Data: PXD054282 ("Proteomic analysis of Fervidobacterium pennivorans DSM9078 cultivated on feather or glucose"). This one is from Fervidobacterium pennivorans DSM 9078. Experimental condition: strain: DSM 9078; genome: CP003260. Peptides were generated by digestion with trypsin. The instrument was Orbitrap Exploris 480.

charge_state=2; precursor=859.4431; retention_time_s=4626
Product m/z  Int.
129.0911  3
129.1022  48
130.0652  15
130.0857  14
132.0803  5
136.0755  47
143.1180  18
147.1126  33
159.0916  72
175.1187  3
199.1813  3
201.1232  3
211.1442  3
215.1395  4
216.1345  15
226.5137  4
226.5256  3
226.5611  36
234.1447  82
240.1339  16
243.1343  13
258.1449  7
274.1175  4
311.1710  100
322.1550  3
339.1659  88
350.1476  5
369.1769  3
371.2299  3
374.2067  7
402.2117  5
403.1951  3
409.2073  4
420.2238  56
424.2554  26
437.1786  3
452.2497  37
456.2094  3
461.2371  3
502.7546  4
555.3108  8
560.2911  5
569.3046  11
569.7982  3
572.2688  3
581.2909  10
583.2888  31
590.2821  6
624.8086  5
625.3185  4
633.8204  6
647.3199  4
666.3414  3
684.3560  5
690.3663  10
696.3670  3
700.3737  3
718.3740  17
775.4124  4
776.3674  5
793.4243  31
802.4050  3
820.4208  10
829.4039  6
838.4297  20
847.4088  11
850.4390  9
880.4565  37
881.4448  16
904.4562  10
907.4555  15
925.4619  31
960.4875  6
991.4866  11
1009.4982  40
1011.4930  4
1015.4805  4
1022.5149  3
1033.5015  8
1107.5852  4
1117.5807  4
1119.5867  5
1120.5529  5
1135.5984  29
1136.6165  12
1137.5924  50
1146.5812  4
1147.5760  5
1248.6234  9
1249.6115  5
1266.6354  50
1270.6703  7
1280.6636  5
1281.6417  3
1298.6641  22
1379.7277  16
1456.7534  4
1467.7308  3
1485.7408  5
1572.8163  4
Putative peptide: [-17.0265]-QGGIIEKESPLYWSK
P(correct): 0.99
Mods: cyclisation to pyroglutamate on the N-terminus; Matched intensity: 81%; Protein's organism: Fervidobacterium pennivorans
Fragment assignments: 147.11 = y1 | 234.14 = y2 | 420.22 = y3 | 583.29 = y4 | 696.37 = y5 | 793.42 = y6 | 880.46 = y7 | 1009.50 = y8 | 1137.59 = y9 | 569.30 = y9++ | 1266.64 = y10 | 633.82 = y10++ | 1379.73 = y11 | 690.37 = y11++ | 775.41 = y13++ | 339.17 = b4 | 452.25 = b5 | 581.29 = b6 | 838.43 = b8 | 925.46 = b9 | 1022.51 = b10 | 1135.60 = b11 | 1298.66 = b12 | 129.10 = y1-H2O | 130.09 = y1-NH3 | 216.13 = y2-H2O | 402.21 = y3-H2O | 403.20 = y3-NH3 | 991.49 = y8-H2O | 1119.59 = y9-H2O | 560.29 = y9-H2O++ | 1248.62 = y10-H2O | 1249.61 = y10-NH3 | 820.42 = b8-H2O | 907.46 = b9-H2O | 502.75 = b10-H2O++ | 1117.58 = b11-H2O | 1281.64 = b12-NH3 | 311.17 = a4 | 424.26 = a5 | 1270.67 = a12 | 850.44 = prec-H2O++ | 211.14 = internal PL | 215.14 = internal IE-CO | 240.13 = internal EK-H2O | 243.13 = internal IE | 258.14 = internal EK | 274.12 = internal WS | 322.16 = internal YW-CO | 350.15 = internal YW | 371.23 = internal IEK | 374.21 = internal PLY | 437.18 = internal YWS | 461.24 = internal SPLY | 647.32 = internal PLYWS | 136.08 = immonium Y | 159.09 = immonium W